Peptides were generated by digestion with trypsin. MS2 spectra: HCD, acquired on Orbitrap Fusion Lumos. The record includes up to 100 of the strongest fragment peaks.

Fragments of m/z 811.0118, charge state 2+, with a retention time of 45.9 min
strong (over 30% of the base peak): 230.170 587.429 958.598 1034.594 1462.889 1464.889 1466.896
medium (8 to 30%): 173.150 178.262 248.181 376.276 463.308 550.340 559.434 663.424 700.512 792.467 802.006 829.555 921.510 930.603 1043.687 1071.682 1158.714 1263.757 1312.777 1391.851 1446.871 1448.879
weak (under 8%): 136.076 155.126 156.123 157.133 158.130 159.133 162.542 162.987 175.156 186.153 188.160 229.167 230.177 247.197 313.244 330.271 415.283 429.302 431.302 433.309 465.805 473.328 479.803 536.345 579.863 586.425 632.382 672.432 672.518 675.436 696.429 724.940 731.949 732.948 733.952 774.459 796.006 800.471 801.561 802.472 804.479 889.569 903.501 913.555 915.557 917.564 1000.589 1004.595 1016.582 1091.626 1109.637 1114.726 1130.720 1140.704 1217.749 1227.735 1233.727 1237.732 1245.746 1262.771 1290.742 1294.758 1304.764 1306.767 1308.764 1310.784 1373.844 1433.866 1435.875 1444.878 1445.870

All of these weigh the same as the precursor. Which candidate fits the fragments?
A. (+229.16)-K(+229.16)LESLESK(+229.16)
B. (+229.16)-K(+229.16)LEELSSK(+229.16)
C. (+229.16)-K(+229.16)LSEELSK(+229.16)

(+229.16)-K(+229.16)LEELSSK(+229.16) (B).

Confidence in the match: confident, 99%
Identified fragments:
m/z 376.276: y(1)
m/z 463.308: y(2)
m/z 550.340: y(3)
m/z 663.424: y(4)
m/z 792.467: y(5)
m/z 921.510: y(6)
m/z 1034.594: y(7)
m/z 587.429: b(1)
m/z 700.512: b(2)
m/z 829.555: b(3)
m/z 958.598: b(4)
m/z 479.803: b(4)(2+)
m/z 1071.682: b(5)
m/z 536.345: b(5)(2+)
m/z 1158.714: b(6)
m/z 579.863: b(6)(2+)
m/z 1245.746: b(7)
m/z 774.459: y(5)-H2O
m/z 903.501: y(6)-H2O
m/z 1016.582: y(7)-H2O
m/z 1140.704: b(6)-H2O
m/z 1227.735: b(7)-H2O
m/z 559.434: a(1)
m/z 672.518: a(2)
m/z 801.561: a(3)
m/z 930.603: a(4)
m/z 1043.687: a(5)
m/z 1130.720: a(6)
m/z 1217.749: a(7)
m/z 802.006: parent-H2O(2+)
m/z 230.170: intact tag